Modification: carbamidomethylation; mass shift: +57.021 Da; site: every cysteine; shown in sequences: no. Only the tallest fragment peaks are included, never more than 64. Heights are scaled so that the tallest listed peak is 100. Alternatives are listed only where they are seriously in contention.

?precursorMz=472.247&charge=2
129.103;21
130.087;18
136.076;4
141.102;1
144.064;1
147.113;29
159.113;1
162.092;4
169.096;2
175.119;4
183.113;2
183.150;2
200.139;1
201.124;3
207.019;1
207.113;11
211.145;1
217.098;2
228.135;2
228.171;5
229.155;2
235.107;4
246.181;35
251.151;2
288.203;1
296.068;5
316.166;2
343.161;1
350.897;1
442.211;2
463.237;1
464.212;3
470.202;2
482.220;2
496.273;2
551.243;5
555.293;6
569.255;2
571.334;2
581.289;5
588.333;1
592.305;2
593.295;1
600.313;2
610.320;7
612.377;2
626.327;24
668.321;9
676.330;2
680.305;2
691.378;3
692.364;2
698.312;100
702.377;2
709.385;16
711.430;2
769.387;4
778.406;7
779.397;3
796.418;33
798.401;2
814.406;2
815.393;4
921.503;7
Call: FSVNLDVK and a sodium ion in place of a proton (+21.982 Da), position not fixed by the fragments
Estimated probability: 0.90
Assigned peaks: 129.103 [y1-H2O]; 130.087 [y1-NH3]; 147.113 [y1]; 200.139 [internal NL-CO]; 207.113 [a2]; 217.098 [b2-H2O]; 228.135 [internal NL]; 228.171 [y2-H2O]; 229.155 [y2-NH3]; 235.107 [b2]; 246.181 [y2]; 316.166 [b3-H2O]; 463.237 [prec-H2O²⁺]; 464.212 [internal VNLD(na)]; 496.273 [y4]; 592.305 [y5-H2O]; 593.295 [y5-NH3]; 610.320 [y5]; 680.305 [b6-H2O]; 691.378 [y6-H2O]; 692.364 [y6-NH3]; 698.312 [b6]; 709.385 [y6]; 778.406 [y7-H2O]; 779.397 [y7-NH3]; 796.418 [y7]

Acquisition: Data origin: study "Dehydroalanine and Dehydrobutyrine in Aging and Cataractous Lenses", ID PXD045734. organism=Homo sapiens. The study quantifies dehydroalanine and dehydrobutyrine modifications on human lens proteins as a function of donor age and age-related nuclear cataract. Lenses from donors of different age groups, with or without cataract, were dissected into regions and fractionated by solubility before label-free proteomics. Recorded for this sample: material: lens fiber cells; extract: urea-insoluble fraction. Enzyme: trypsin. Mass spectrometer: Q Exactive. Fragmentation method: HCD.